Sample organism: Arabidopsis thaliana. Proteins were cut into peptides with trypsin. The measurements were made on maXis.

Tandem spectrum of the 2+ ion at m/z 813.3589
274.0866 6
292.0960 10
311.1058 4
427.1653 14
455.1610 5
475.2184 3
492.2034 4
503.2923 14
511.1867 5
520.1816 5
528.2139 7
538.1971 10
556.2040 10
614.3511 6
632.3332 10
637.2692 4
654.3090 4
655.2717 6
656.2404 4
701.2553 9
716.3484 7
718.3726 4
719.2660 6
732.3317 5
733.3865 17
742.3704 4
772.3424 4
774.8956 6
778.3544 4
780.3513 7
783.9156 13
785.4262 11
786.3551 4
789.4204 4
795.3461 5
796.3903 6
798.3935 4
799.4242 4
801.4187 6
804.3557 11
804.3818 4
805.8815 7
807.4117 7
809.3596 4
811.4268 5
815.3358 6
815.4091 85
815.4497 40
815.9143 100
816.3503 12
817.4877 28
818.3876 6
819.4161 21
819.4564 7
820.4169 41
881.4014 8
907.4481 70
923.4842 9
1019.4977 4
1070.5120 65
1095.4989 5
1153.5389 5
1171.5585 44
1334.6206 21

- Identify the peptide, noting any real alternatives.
  GSM(ox)YTYSSTESQIR [0.99]

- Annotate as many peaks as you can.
  907.4481 = y8, 1070.5120 = y9, 1171.5585 = y10, 820.4169 = y7, 1334.6206 = y11, 733.3865 = y6, 503.2923 = y4, 427.1653 = a4, 804.3557 = p-H2O++, 292.0960 = b3, 538.1971 = b5-H2O, 556.2040 = b5, 632.3332 = y5, 701.2553 = b6-H2O, 528.2139 = a5, 716.3484 = y6-NH3, 719.2660 = b6, 655.2717 = b6-CH4SO, 274.0866 = b3-H2O, 455.1610 = b4, 1153.5389 = y10-H2O, 732.3317 = y12-H2O++, 311.1058 = int. M(ox)Y